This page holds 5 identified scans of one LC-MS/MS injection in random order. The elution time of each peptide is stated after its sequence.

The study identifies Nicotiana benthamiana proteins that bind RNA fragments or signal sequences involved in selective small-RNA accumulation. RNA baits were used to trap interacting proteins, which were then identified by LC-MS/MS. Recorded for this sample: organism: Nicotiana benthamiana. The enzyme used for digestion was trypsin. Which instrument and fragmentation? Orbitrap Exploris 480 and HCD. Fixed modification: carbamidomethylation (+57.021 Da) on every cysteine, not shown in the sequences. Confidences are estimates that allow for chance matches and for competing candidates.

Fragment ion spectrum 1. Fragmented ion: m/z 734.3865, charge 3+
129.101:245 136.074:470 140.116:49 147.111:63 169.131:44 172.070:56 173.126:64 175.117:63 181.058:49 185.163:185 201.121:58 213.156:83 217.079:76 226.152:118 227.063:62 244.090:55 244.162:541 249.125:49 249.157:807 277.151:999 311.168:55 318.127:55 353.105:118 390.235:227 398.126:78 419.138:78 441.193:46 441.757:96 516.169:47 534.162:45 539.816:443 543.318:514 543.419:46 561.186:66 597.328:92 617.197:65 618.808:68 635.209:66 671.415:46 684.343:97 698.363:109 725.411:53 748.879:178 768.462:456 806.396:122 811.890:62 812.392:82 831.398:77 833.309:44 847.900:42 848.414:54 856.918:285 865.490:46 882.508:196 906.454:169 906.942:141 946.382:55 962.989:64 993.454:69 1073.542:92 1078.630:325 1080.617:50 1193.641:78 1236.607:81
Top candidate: IYIVTDTSDDPVNPKPGTLR - very high
Peak assignments:
136.074  imm(Y)
173.126  internal VT-28
175.117  y1
185.163  internal IV-28
201.121  internal VT
213.156  internal IV
217.079  internal TD
226.152  internal PK
249.157  a2
277.151  b2
311.168  internal PVN
318.127  internal TDT
390.235  b3
419.138  internal DTSD
441.757  y8^2
539.816  y10^2
543.318  y5
597.328  y11^2
671.415  y6
698.363  y13^2
748.879  y14^2
768.462  y7
806.396  y15^2
847.900  y16-18^2
848.414  y16-17^2
856.918  y16^2
865.490  y8-17
882.508  y8
906.454  y17^2
906.942  b17^2
962.989  y18^2
1078.630  y10
1193.641  y11
tR = 84.5 min

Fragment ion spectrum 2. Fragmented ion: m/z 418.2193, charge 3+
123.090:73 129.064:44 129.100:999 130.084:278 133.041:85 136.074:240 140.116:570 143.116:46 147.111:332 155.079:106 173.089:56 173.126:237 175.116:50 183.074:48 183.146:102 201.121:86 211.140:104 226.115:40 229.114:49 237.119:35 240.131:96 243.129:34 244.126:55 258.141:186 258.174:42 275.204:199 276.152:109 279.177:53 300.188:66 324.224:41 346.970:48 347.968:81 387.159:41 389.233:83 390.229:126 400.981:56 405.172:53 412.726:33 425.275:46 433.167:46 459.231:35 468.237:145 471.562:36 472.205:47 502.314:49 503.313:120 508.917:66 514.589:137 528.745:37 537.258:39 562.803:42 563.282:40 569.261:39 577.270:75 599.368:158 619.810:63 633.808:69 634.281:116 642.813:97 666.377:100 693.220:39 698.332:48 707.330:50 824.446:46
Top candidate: EAVEGTYIDKK - very high
Peak assignments:
129.100  y1-18
130.084  y1-17
136.074  imm(Y)
147.111  y1
173.089  a2
183.074  b2-18
258.174  y2-17
275.204  y2
390.229  y3
412.726  y7^2
468.237  y8-18^2
503.313  y4
569.261  b6-18
666.377  y5
824.446  y7
tR = 42.3 min

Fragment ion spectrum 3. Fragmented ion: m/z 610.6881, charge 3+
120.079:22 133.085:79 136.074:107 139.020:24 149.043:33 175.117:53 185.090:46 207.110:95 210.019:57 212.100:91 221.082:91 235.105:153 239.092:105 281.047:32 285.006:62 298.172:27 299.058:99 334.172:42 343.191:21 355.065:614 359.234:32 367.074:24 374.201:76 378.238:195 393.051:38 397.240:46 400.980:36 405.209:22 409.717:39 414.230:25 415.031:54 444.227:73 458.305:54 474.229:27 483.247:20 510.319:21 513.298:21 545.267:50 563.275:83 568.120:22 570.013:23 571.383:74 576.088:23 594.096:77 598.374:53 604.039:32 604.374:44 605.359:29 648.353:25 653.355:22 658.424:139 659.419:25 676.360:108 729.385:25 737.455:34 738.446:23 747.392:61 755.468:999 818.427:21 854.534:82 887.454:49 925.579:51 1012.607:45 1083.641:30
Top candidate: YAVASAIAASAVPSLVLAR - very high
Peak assignments:
136.074  imm(Y)
175.117  y1
185.090  internal PS
207.110  a2
235.105  b2
298.172  internal PSL
334.172  b3
343.191  internal ASAI
359.234  y3
378.238  y7^2
397.240  internal VPSL
405.209  b4
458.305  y4
474.229  b5-18
545.267  b6-18
563.275  b6
571.383  y5
658.424  y6
676.360  b7
729.385  b8-18
737.455  y7-18
738.446  y7-17
747.392  b8
755.468  y7
818.427  b9
854.534  y8
887.454  b10-18
925.579  y9
1012.607  y10
1083.641  y11
tR = 97.0 min

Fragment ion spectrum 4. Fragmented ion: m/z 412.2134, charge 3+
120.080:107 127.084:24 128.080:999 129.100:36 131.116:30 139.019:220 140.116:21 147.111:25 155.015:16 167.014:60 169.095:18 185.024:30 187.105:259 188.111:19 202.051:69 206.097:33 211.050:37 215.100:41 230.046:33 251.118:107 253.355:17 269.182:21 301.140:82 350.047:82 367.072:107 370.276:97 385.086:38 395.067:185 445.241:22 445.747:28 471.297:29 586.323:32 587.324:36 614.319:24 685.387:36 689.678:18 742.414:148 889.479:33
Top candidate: DVMFGVDRPAK - very high
Peak assignments:
120.080  imm(F)
129.100  y1-18
147.111  y1
187.105  a2
215.100  b2
445.241  y8^2
471.297  y4
586.323  y5
685.387  y6
742.414  y7
889.479  y8
tR = 68.9 min

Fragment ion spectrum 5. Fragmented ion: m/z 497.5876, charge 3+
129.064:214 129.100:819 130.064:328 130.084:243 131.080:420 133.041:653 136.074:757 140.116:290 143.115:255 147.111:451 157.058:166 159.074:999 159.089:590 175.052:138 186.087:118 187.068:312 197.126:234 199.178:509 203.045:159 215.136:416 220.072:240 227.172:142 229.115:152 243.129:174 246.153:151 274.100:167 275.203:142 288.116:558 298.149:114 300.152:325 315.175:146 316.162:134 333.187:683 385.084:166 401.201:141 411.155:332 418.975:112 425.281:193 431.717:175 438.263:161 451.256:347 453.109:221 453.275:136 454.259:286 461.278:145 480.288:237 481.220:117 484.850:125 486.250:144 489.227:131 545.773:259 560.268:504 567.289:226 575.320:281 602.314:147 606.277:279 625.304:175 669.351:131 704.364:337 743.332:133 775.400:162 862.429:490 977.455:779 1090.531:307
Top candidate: TGEIIDSAENWKK - very high
Peak assignments:
129.100  y1-18
130.084  y1-17
131.080  a2
147.111  y1
159.074  b2
159.089  imm(W)
274.100  internal DSA
275.203  y2
288.116  b3
300.152  internal GEI
401.201  b4
431.717  y7^2
461.278  y3
489.227  y8^2
545.773  y9^2
575.320  y4
602.314  y10^2
704.364  y5
775.400  y6
862.429  y7
977.455  y8
1090.531  y9
tR = 70.1 min